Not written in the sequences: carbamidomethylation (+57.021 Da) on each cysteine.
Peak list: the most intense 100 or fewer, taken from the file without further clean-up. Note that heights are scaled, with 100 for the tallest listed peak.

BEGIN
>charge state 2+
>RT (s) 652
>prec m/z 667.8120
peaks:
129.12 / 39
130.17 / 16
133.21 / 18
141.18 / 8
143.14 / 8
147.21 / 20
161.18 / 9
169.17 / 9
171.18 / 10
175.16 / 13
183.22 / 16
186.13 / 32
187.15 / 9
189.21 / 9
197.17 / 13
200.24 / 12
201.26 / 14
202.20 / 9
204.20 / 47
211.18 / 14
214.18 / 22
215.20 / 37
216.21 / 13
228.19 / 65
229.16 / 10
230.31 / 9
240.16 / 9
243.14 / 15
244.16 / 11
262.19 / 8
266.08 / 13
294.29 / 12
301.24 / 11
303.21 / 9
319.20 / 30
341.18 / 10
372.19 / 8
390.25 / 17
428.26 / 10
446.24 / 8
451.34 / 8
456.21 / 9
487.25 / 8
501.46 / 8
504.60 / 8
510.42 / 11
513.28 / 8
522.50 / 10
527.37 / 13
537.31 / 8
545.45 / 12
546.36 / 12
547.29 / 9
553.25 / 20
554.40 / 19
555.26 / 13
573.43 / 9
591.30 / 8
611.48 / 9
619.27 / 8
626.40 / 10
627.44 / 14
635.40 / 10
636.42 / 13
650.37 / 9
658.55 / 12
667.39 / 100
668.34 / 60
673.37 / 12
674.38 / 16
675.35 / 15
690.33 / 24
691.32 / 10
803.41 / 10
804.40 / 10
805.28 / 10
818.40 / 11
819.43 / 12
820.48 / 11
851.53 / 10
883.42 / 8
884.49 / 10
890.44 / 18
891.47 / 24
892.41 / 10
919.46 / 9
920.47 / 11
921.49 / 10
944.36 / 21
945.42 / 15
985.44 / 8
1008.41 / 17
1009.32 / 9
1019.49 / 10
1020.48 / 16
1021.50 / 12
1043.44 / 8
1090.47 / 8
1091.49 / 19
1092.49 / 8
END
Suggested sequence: INVGNM(ox)HYAN(deam)GK (99%)
Modified residues: oxidation on M6 and deamidation on N10; Molecular formula: C56H87N17O19S; Bond coverage: 9 of 11; Protein match: N-acetylgalactosamine-specific phosphotransferase enzyme IIB component 2 (agaV, P42904)
Identified fragments: y_1-H2O (129.12), y_1 (147.21), y_2-H2O (186.13), a_2 (200.24), y_2 (204.20), b_2-NH3 (211.18), b_2 (228.19), y_3 (319.20), y_4-H2O (372.19), y_4 (390.25), y_5 (553.25), y_11++ (611.48), y_6-NH3 (673.37), y_6 (690.33), y_6 isotope (691.32), y_9 (1008.41), y_9 isotope (1009.32), y_10-NH3 (1090.47)

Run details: The origin of the sample is Escherichia coli. Overnight Mueller-Hinton II broth cultures pelleted; lysis in deoxycholate buffer with heat and sonication, reduction, alkylation, acetone precipitation, trypsin digestion; nano-LC C18 90-min gradient, Orbitrap Fusion Lumos DDA, HCD with ion trap MS/MS. Sample details: material: cell pellet; medium: Mueller-Hinton II broth; time: overnight culture. The digest was prepared with trypsin. Precursors were fragmented using HCD; instrument: Orbitrap Fusion Lumos. MS2 resolution: low (0.5 m/z tolerance).